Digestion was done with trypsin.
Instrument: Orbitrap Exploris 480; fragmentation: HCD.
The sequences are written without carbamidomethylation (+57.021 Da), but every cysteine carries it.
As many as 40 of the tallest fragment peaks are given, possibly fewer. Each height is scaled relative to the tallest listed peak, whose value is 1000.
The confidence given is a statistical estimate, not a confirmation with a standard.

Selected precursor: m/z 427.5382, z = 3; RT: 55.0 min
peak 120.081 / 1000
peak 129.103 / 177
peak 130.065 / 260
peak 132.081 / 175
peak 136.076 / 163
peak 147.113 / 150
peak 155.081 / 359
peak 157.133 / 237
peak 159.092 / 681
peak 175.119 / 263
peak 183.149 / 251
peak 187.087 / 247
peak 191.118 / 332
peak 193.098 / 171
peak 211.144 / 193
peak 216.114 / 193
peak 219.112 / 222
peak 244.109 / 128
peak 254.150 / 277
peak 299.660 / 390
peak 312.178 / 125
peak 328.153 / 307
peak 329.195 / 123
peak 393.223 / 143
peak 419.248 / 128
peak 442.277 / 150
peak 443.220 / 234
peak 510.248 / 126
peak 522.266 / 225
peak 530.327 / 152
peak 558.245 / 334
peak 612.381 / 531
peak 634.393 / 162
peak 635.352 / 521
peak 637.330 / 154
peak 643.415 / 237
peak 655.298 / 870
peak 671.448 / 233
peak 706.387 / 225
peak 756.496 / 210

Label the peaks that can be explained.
[(155.081, "b(2)+"), (159.092, "imm(W)"), (175.119, "y(1)+"), (254.150, "b(3)+"), (312.178, "y(2)+"), (328.153, "y(5)++"), (443.220, "y(3)+"), (558.245, "y(4)+"), (655.298, "y(5)+")]

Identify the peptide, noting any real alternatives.
PGVWWPDMHR 99%

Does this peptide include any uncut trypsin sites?
No missed sites.

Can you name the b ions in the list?
b2 and b3.